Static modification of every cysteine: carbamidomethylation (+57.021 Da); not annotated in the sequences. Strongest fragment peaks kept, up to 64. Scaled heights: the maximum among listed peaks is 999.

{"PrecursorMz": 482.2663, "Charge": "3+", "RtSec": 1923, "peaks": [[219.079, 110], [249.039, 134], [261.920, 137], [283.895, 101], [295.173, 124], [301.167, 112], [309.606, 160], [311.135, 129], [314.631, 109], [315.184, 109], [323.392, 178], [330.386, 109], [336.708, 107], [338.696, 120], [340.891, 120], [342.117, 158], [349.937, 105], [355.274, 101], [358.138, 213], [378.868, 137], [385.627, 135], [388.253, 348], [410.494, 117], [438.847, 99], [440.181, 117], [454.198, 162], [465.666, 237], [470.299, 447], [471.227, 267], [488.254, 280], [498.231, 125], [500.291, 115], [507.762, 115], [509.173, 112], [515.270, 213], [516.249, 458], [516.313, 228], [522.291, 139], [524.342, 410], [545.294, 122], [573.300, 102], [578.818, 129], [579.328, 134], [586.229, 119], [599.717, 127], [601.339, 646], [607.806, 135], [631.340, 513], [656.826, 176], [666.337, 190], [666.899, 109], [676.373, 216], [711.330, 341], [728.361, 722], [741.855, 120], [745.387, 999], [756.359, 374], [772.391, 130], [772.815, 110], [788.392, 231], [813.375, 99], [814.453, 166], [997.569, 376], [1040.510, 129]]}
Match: LKIDMVNDQLAGK (confidence 0.99)
Mods: none
Formula: C62H109N17O20S
Theoretical neutral mass: 1443.7755 Da
Precursor mass error: +1.1 ppm
Share of listed intensity explained: 37%
Backbone bonds with an ion: 7 of 12
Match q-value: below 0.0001
Source protein: Outer membrane protein assembly factor BamD (bamD, Q9A6U9)
Protein positions: 164-176
Observed mass: 1443.777 Da
Labelled peaks: b5^2 = 301.167, b3 = 355.274, NDQ internal = 358.138, y4 = 388.253, b4 = 470.299, y9^2 = 488.254, y5 = 516.313, b5 = 601.339, y6 = 631.340, y7-NH3 = 728.361, y7 = 745.387, b7 = 814.453, b9-NH3 = 1040.510

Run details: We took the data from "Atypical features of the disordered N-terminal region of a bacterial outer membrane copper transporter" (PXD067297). Origin (species): Caulobacter vibrioides NA1000. The peptides come from proteins digested with trypsin. Instrument = timsTOF Pro.